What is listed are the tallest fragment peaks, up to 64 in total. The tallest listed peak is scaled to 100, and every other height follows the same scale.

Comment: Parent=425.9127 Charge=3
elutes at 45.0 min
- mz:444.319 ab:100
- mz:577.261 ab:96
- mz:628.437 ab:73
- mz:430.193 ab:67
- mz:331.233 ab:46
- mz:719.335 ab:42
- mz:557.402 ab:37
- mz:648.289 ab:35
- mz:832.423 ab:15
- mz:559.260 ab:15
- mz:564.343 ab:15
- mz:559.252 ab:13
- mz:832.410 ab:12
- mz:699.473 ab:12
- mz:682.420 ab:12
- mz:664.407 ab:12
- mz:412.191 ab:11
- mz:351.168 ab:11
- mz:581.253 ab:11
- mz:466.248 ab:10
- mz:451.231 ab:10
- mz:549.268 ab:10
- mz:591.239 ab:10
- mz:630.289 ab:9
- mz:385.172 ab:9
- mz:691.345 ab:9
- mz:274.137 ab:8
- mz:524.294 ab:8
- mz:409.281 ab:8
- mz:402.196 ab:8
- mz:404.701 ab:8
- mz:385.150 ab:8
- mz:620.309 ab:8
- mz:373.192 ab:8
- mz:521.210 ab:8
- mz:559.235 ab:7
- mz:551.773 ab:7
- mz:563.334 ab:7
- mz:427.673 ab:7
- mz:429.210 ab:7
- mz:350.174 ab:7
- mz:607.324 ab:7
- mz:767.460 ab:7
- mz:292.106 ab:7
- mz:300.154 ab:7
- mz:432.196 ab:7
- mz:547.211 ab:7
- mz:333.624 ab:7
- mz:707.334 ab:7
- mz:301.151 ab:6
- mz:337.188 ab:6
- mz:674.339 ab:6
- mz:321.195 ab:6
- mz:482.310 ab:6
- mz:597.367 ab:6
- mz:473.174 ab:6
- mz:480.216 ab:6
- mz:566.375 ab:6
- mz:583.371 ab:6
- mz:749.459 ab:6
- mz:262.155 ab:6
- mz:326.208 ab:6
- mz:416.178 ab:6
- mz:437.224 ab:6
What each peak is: 331.233 -> y3 +ALK, 444.319 -> y4 +I, 557.402 -> y5 +I, 628.437 -> y6 +A, 699.473 -> y7 +A, 301.151 -> b3 +KDG, 430.193 -> b4 +E, 577.261 -> b5 +F, 648.289 -> b6 +A, 719.335 -> b7 +A, 832.423 -> b8 +I, 559.252 -> b5-H2O, 630.289 -> b6-H2O, 351.168 -> b7-H2O^2, 402.196 -> a4, 549.268 -> a5, 691.345 -> a7
Best candidate: KDGEFAAIIALK
Certainty: almost certain
PTMs: none | Elemental formula: C59H98N14O17 | Monoisotopic mass: 1274.7234 Da | Precursor mass error: -5.6 ppm | Intensity explained: 61% | Bonds covered: 7 of 11 | Protein match: Elongation factor Ts (tsf, A0A5C6K7X8) | Protein's organism: Phocaeicola dorei | Order not shown by the fragments: K1-G3, A10-K12

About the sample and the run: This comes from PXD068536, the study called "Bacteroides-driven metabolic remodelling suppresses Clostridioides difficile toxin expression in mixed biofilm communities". The sample originates from Phocaeicola dorei CL02T00C15. Protease used: trypsin. The instrument was timsTOF Pro.